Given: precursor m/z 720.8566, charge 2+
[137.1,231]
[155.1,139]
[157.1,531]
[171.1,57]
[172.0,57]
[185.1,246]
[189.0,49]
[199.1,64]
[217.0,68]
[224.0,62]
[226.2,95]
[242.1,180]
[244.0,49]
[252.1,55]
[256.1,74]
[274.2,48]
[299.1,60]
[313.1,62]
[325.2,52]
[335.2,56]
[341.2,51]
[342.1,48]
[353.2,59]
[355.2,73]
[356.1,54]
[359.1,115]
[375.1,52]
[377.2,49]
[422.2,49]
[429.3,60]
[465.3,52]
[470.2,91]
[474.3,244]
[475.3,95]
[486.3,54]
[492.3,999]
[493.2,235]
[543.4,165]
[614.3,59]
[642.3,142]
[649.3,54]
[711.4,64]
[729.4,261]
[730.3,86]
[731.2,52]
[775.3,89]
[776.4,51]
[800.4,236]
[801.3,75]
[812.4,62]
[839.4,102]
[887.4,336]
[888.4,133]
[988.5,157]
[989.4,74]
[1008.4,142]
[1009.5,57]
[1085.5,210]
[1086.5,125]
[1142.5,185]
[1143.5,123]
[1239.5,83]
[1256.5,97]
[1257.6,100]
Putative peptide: AINGPTSASGDDISK[Label:13C(6)15N(2)]
Estimated probability: 99%
Modified residues: a heavy SILAC label on K15 | Chemical formula: C52[13C]6H97N15[15N]2O25 | Calculated monoisotopic mass: 1439.6984 Da | Error: +0.2 ppm | Matched intensity: 54% | Cleavages seen: 12 of 14 | From protein: RNA-binding protein FXR1 (FXR1, P51114) | Taxon: Homo sapiens | Neutral mass: 1439.699 Da
Marked peaks: 137.1 = y1-H2O, 155.1 = y1, 157.1 = a2, 185.1 = b2, 224.0 = y2-H2O, 242.1 = y2, 299.1 = b3, 355.2 = y3, 470.2 = y4, 543.4 = y11++, 642.3 = y6, 711.4 = y7-H2O, 729.4 = y7, 730.3 = y7 M+1, 800.4 = y8, 801.3 = y8 M+1, 839.4 = b10-NH3, 887.4 = y9, 888.4 = y9 M+1, 988.5 = y10, 989.4 = y10 M+1, 1085.5 = y11, 1086.5 = b12, 1142.5 = y12, 1143.5 = y12 M+1, 1239.5 = y13-NH3, 1256.5 = y13

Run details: Sample origin: Homo sapiens. Measurements were performed with Orbitrap Fusion as the instrument. Expect fragment mass errors of up to 0.5 m/z.